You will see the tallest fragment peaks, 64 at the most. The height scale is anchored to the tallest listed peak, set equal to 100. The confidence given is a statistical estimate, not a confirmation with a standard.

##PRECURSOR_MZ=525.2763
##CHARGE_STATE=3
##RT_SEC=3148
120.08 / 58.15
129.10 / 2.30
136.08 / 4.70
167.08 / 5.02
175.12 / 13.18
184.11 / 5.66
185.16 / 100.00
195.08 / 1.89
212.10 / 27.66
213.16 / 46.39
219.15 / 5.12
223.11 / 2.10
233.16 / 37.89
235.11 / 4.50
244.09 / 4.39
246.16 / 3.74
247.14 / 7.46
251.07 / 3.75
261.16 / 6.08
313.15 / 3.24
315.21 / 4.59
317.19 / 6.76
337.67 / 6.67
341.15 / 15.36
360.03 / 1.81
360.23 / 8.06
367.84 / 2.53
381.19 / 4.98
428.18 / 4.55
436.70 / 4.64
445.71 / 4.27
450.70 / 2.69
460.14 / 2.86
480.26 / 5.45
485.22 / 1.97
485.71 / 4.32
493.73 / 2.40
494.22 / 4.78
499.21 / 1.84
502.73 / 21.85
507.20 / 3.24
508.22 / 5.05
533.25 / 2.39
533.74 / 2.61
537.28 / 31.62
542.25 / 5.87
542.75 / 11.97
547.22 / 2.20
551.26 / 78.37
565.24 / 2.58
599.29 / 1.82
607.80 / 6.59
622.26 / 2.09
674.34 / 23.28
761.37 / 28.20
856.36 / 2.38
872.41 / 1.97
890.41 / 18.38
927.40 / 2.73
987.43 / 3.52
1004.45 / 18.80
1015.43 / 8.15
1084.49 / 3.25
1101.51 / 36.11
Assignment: LVFLPNESHGYAAR
Posterior probability: 99%
PTMs: none
Precursor error: +1.4 ppm
Matched intensity: 91%
Source protein: Peptidase S9 prolyl oligopeptidase catalytic domain-containing protein (GCM10007049_09530, A0A918PRW3)
Measured neutral mass: 1572.807 Da
Fragment matches: imm F 120.08 | imm Y 136.08 | y1 175.12 | int PN-CO 184.11 | a2 185.16 | int PN 212.10 | b2 213.16 | int VF-CO 219.15 | int FL-CO 233.16 | int YA 235.11 | int NE 244.09 | y2 246.16 | int VF 247.14 | int FL 261.16 | y3 317.19 | y6²⁺ 337.67 | int PNE 341.15 | b3 360.23 | y7²⁺ 381.19 | int PNES 428.18 | y8-H2O²⁺ 436.70 | y8²⁺ 445.71 | y4 480.26 | y9-H2O²⁺ 493.73 | y9-NH3²⁺ 494.22 | y9²⁺ 502.73 | y5 537.28 | y10-H2O²⁺ 542.25 | y10-NH3²⁺ 542.75 | y10²⁺ 551.26 | int PNESH 565.24 | y11-NH3²⁺ 599.29 | y11²⁺ 607.80 | int PNESHG 622.26 | y6 674.34 | y7 761.37 | y8-H2O 872.41 | y8 890.41 | y9-NH3 987.43 | y9 1004.45 | y10-NH3 1084.49 | y10 1101.51

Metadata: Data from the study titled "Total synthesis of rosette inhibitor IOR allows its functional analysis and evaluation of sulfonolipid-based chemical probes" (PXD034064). Proteins were subjected to digestion with trypsin.